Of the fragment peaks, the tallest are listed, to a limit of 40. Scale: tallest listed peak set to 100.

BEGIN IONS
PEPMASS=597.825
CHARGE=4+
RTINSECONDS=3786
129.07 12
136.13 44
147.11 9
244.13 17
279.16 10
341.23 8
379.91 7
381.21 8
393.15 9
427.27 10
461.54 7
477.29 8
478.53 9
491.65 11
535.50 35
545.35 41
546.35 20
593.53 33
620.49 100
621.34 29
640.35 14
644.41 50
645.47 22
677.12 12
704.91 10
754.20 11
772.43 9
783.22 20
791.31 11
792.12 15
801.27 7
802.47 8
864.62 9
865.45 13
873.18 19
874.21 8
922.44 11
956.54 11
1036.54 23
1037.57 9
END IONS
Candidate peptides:
#1 RALFGVYDNIGILGNFEKHPK	0.99
Modifications: none | Matched intensity: 68% | Precursor neutral mass: 2387.271 Da
Assignments:
129.07: a1 or y1-H2O
136.13: Y immonium
147.11: y1
244.13: y2
341.23: b3
381.21: y3
393.15: y6++
535.50: y9++
545.35: b5
593.53: precursor-H2O++++
620.49: y11++
644.41: b6
645.47: b6 isotope
677.12: y12++
791.31: y14++
802.47: b15++
873.18: y15++
922.44: b8 or y16++
956.54: y8
1036.54: b9
1037.57: b9 isotope

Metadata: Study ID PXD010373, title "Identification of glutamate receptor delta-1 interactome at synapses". The sample was obtained from Mus musculus. Sample conditions: strain: Swiss; material: brain synaptic membrane fraction; time: postnatal day 15; extract: immunoprecipitation, on-bead tryptic digest. The peptides come from proteins digested with trypsin. Instrument and fragmentation method: Orbitrap Fusion Lumos, HCD. The fragment scans are low resolution (about ±0.5 m/z).